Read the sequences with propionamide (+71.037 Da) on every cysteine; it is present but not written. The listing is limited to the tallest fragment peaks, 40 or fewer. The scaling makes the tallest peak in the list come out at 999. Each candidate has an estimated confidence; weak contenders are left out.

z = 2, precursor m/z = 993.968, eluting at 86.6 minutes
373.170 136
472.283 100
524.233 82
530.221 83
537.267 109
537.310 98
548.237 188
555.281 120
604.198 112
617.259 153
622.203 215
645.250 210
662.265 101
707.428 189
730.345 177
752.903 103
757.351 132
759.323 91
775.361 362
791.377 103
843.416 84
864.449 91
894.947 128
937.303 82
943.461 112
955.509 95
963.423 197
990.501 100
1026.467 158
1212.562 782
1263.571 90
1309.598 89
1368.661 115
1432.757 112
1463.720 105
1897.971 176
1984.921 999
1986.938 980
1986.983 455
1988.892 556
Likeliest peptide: EDGVFNISVDNTCSLFR
Confidence in the match: 90%
Mods: only the fixed ones; Formula: C85H131N23O30S; Explained intensity: 26%; Bond coverage: 5 of 16; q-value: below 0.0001; From protein: GMP synthase [glutamine-hydrolyzing] (GMPS, P49915); Measured neutral mass: 1985.921 Da
Fragment annotation: {"1026.467": "y8", "1212.562": "y10", "843.416": "y14^2", "548.237": "b5", "662.265": "b6", "775.361": "b7", "530.221": "b5-H2O", "645.250": "b6-NH3", "757.351": "b7-H2O", "943.461": "b9-H2O"}

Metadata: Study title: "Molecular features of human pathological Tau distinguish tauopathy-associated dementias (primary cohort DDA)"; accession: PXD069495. Species of origin: Homo sapiens. Sample details: material: cerebral cortex; clinical group: chronic traumatic encephalopathy; extract: sarkosyl-insoluble fraction. The protease here was trypsin. The mass spectrometer was timsTOF Pro.